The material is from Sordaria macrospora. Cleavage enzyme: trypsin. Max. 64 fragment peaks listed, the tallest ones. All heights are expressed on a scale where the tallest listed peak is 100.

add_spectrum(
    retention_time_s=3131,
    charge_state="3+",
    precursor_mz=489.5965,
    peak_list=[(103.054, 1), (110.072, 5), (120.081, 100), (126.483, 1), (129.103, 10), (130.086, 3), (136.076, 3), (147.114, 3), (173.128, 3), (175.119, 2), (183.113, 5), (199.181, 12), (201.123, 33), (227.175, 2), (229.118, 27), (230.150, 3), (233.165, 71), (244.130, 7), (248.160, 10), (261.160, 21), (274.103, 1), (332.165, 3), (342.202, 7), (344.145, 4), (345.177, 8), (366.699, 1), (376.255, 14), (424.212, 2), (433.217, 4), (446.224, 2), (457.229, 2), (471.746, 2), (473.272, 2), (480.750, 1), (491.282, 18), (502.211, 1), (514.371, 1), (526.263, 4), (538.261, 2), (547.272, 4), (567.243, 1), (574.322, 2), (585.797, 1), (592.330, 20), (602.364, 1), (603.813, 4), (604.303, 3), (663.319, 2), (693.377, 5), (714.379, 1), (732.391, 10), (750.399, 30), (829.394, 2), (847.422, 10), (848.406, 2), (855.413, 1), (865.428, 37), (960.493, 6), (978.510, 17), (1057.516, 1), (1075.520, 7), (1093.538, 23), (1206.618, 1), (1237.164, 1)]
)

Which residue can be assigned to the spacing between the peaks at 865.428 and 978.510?
That is a gap of 113.082, so it matches leucine or isoleucine (L/I) (residue mass 113.084).

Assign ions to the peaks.
* 120.081 = Imm-F
* 129.103 = y1-H2O
* 130.086 = y1-NH3
* 147.114 = y1
* 199.181 = int(LI-CO)
* 201.123 = int(ID-CO)
* 227.175 = int(LI)
* 229.118 = int(ID)
* 230.150 = y2-H2O
* 233.165 = a2
* 244.130 = int(N(deam)K)
* 248.160 = y2
* 261.160 = b2
* 274.103 = int(DGT)
* 342.202 = int(LID)
* 344.145 = int(DLD)
* 345.177 = int(TN(deam)K)
* 366.699 = y7-H2O++
* 376.255 = y3
* 424.212 = y8-H2O++
* 433.217 = y8++
* 446.224 = int(TTN(deam)K)
* 457.229 = int(IDLD)
* 473.272 = y4-H2O
* 480.750 = y9-H2O++
* 491.282 = y4
* 547.272 = y10++
* 574.322 = y5-H2O
* 592.330 = y5
* 603.813 = y11++
* 693.377 = y6
* 732.391 = y7-H2O
* 750.399 = y7
* 847.422 = y8-H2O
* 848.406 = y8-NH3
* 865.428 = y8
* 960.493 = y9-H2O
* 978.510 = y9
* 1075.520 = y10-H2O
* 1093.538 = y10
* 1206.618 = y11

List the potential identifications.
FLIDLDGTTN(deam)KTK
Assignment confidence: 0.99